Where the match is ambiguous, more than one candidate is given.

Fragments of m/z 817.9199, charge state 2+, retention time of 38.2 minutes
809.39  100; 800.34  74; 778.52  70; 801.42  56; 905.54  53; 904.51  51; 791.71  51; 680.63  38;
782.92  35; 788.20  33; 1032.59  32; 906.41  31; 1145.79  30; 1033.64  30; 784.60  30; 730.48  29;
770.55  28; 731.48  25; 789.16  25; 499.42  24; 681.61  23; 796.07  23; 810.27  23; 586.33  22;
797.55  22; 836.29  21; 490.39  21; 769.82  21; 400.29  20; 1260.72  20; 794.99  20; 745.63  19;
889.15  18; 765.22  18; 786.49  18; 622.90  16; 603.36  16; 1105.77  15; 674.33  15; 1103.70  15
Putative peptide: FQVDLQC[Propionamide]GSSVKPR
Conf.: moderate, 65%
Fragment annotation:
809.39  100 (precursor-H2O++); 800.34  74 (unassigned); 778.52  70 (unassigned); 801.42  56 (unassigned); 905.54  53 (b7); 904.51  51 (y8); 791.71  51 (unassigned); 680.63  38 (y12++);
782.92  35 (unassigned); 788.20  33 (unassigned); 1032.59  32 (y9); 906.41  31 (b7 13C); 1145.79  30 (y10); 1033.64  30 (unassigned); 784.60  30 (unassigned); 730.48  29 (y7);
770.55  28 (unassigned); 731.48  25 (b6); 789.16  25 (unassigned); 499.42  24 (y4); 681.61  23 (unassigned); 796.07  23 (unassigned); 810.27  23 (unassigned); 586.33  22 (b5-NH3);
797.55  22 (unassigned); 836.29  21 (unassigned); 490.39  21 (b4); 769.82  21 (unassigned); 400.29  20 (y3); 1260.72  20 (y11); 794.99  20 (unassigned); 745.63  19 (unassigned);
889.15  18 (unassigned); 765.22  18 (unassigned); 786.49  18 (unassigned); 622.90  16 (unassigned); 603.36  16 (b5); 1105.77  15 (unassigned); 674.33  15 (unassigned); 1103.70  15 (unassigned)

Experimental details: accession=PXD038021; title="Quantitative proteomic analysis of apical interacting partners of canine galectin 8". Sample organism: Canis lupus familiaris. Recorded for this sample: treatment: GST-galectin 8 pull-down; extract: apical biotinylation and two-step affinity purification. The peptides result from digestion with trypsin. The instrument was LTQ Orbitrap Elite, and the fragmentation method was CID. Fragment m/z values are accurate only to about 0.5.